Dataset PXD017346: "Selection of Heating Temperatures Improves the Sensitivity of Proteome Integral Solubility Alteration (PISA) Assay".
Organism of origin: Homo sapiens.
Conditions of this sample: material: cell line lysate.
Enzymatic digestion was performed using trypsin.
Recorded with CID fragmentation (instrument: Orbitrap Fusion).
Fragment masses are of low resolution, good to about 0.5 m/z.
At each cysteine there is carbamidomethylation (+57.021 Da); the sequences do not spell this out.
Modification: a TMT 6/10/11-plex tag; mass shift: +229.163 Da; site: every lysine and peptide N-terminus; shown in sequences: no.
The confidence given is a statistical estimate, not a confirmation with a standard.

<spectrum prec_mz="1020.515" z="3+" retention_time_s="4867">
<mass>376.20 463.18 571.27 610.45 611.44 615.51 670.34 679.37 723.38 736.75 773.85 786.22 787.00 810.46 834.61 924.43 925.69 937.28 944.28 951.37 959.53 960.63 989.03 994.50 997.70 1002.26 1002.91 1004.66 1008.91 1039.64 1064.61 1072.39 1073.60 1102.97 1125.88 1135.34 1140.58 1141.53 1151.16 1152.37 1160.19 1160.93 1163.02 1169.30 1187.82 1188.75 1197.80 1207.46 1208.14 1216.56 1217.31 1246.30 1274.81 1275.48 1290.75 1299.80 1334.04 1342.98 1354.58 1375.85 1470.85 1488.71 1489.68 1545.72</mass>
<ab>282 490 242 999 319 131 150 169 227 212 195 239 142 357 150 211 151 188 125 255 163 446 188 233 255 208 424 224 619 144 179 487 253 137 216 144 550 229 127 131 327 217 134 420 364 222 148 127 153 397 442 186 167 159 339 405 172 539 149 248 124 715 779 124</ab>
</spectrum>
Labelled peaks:
376.20 y(1)
463.18 y(2)
571.27 b(3)
610.45 y(3)
611.44 y(3) isotope
723.38 y(4)
773.85 b(12)^2
786.22 y(12)^2
810.46 y(5)
924.43 y(6)
937.28 y(15)^2
959.53 b(6)
960.63 b(15)^2
994.50 y(16)^2
1039.64 y(7)
1072.39 b(7)
1125.88 b(18)^2
1140.58 y(8)
1141.53 y(8) isotope
1160.19 b(19)-H2O^2
1169.30 b(19)^2
1216.56 b(20)-H2O^2
1342.98 b(22)^2
1354.58 y(10)
1375.85 b(10)
1488.71 b(11)
1489.68 b(11) isotope
1545.72 b(12)
Top candidate: DLLSDWLDSTLGCDVTDNSIFSK
Confidence in the match: 99%
Monoisotopic mass: 3058.5211 Da; Matched intensity: 56%; Bond coverage: 16 of 22; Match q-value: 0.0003; Source protein: Cysteine--tRNA ligase, cytoplasmic (CARS1, P49589); Species: Homo sapiens; Stretches of unproven order: D1-L3, S4-W6, S9-T10, D14-V15